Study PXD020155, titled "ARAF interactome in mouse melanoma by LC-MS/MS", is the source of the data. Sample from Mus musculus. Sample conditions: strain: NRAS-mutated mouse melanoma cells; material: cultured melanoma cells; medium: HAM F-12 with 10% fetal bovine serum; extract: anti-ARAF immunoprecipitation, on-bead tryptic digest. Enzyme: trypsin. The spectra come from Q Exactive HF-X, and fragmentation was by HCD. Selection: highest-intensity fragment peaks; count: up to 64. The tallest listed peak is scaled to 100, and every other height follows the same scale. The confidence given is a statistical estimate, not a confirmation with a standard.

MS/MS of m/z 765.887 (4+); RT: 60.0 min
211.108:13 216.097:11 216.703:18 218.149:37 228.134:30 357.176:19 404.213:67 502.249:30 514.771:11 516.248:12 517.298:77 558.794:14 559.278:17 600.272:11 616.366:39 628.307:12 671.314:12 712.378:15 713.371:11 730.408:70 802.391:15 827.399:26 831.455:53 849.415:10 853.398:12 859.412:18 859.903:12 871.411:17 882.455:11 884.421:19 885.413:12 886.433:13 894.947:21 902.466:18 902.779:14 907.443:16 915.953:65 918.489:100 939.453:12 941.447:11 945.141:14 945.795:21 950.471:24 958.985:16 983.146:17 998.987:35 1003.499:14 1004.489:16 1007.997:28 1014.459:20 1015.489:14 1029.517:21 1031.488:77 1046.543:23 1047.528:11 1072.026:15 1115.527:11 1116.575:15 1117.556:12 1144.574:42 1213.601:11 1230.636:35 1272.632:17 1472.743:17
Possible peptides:
1. EQVQIGAHSPPQFRVNGAISNFEEFQK picked at isotope +3 (prob. 85%)
Matched intensity: 16% | Bond coverage: 9 of 26 | Protein: Phosphate-regulating neutral endopeptidase PHEX (Phex, P70669) | Protein positions: 703-729 | Taxon: Mus musculus | Precursor neutral mass: 3059.519 Da (M+3 peak) | Order taken from the database: E1-V3, Q4-S9, F13-N16, G17-A18, I19-S20, F22-K27
Marked peaks: 357.18 b(3); 628.31 b(12)-NH3++; 827.40 y(6); 886.43 b(16)-NH3++; 894.95 b(16)++; 941.45 y(7); 950.47 b(9); 958.99 b(18)++; 1029.52 b(10)-H2O; 1047.53 b(10); 1116.58 a(11); 1144.57 b(11); 1272.63 b(12)